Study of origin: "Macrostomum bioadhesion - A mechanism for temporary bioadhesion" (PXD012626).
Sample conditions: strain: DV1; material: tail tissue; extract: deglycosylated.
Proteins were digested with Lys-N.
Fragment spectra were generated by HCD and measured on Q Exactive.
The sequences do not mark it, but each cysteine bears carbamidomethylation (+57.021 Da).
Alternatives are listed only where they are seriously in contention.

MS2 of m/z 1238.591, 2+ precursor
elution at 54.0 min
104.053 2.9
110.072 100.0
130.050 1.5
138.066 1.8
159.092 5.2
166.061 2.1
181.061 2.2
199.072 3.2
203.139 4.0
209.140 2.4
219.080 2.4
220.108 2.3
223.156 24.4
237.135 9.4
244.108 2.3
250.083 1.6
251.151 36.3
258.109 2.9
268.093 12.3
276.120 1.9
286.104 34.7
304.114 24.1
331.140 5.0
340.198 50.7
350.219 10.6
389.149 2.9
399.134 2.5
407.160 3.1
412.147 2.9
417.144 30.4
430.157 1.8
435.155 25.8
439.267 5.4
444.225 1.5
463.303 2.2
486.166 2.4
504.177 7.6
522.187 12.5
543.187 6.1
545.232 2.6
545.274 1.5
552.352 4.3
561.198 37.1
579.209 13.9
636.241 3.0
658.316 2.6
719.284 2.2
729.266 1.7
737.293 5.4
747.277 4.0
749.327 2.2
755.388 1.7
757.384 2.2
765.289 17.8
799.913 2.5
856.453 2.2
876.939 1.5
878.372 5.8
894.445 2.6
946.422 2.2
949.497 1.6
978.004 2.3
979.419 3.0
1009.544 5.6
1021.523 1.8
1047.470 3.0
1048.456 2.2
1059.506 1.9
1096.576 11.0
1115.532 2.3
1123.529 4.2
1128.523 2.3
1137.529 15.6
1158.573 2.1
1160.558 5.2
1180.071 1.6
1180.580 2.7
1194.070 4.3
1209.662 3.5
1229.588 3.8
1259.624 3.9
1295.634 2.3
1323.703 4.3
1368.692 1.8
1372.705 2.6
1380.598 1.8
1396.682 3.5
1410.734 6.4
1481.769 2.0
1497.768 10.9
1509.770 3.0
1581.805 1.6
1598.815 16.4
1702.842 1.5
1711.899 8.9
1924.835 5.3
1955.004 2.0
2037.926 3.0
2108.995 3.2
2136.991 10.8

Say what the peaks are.
110.072 = H immonium, 340.198 = y3+, 561.198 = b6-H2O+, 251.151 = internal-HI, 286.104 = b3-H2O+, 417.144 = b4-H2O+, 435.155 = b4+, 223.156 = internal-HI-CO, 304.114 = b3+, 765.289 = b7+, 1598.815 = y15+, 1137.529 = b21++, 579.209 = b6+, 522.187 = b5+, 1096.576 = y10+, 1497.768 = y14+, 2136.991 = b20+, 350.219 = internal-LVH, 237.135 = internal-VH, 1711.899 = y16+, 504.177 = b5-H2O+, 1410.734 = y13+, 878.372 = b8+, 1009.544 = y9+, 439.267 = y4+, 737.293 = a7+, 1924.835 = b18+, 159.092 = W immonium, 331.140 = internal-SGW, 1194.070 = b22++, 1323.703 = y12+, 552.352 = y5+, 203.139 = y2+, 747.277 = b7-H2O+, 1229.588 = precursor-H2O++, 1209.662 = y11+, 199.072 = b2-H2O+, 2108.995 = a20+, 407.160 = a4+, 979.419 = b9+, 2037.926 = b19+, 104.053 = M immonium, 799.913 = y15++, 209.140 = internal-VH-CO, 219.080 = internal-SM, 978.004 = y18++, 1128.523 = b21-H2O++, 244.108 = internal-GW, 856.453 = y16++, 463.303 = internal-LVHI, 1955.004 = y18+, 276.120 = a3+, 1021.523 = y19++, 949.497 = y17++, 130.050 = b1+, 444.225 = internal-SGWL

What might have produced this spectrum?
(+42.01)-SSSMSGWLTSSNISGREDLVHIA
How sure: 0.99
Competing matches: none close